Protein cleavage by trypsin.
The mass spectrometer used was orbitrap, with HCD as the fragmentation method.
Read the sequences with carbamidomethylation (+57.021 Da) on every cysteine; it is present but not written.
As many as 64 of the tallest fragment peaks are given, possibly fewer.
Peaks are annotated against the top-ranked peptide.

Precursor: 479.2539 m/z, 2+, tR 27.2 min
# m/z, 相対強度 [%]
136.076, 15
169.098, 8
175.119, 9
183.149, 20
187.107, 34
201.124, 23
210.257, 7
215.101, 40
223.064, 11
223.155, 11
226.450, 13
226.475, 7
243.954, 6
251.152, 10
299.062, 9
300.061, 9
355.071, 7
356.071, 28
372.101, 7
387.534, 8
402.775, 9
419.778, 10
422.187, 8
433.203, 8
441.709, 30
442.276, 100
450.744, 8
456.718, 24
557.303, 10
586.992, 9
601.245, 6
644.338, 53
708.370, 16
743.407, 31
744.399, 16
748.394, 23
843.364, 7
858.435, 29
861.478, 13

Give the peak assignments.
y4+	442.276
y6+	644.338
b2+	215.101
a2+	187.107
y7+	743.407
y8+	858.435
b7-H2O+	708.370
y5+	557.303
y1+	175.119

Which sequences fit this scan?
VDVSDPLGR [very strong, 99%]

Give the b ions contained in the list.
b2.

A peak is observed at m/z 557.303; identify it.
m/z 557.303 represents y5+, namely the last 5 residues (DPLGR), charge 1+.